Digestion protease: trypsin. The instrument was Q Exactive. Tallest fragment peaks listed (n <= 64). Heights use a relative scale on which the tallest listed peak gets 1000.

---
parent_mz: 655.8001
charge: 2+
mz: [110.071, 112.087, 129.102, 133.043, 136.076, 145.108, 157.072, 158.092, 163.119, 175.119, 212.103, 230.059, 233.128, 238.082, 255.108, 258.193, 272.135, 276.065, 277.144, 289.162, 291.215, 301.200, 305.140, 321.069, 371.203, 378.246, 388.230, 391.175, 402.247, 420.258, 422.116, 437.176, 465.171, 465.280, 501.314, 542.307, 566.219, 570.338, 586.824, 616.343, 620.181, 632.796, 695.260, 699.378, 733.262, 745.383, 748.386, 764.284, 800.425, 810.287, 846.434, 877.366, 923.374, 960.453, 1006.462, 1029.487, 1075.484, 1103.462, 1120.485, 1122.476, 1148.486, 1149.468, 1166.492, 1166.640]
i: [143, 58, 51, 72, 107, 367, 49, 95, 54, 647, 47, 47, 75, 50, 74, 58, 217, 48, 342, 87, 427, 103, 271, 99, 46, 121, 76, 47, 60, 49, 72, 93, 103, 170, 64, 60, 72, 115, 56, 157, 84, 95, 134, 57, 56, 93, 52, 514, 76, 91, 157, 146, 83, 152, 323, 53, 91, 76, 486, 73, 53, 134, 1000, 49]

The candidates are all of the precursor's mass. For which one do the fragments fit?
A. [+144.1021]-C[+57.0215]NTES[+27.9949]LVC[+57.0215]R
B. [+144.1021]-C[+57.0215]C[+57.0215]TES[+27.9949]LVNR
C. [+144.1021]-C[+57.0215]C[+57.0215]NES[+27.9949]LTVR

[+144.1021]-C[+57.0215]C[+57.0215]TES[+27.9949]LVNR, candidate B. Matches among the b and y ions: 3 for A, 14 for B and 5 for C.

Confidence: probable, 90%
Fragment annotation:
112.087 imm(R-NH3)
133.043 imm(C(cam))
145.108 whole tag
158.092 y1-NH3
175.119 y1
272.135 y2-NH3
277.144 a1
289.162 y2
305.140 b1
371.203 y3-NH3
388.230 y3
437.176 a2
465.171 b2
501.314 y4
566.219 b3
616.343 y5
695.260 b4
745.383 y6
810.287 b5
846.434 y7
923.374 b6
1006.462 y8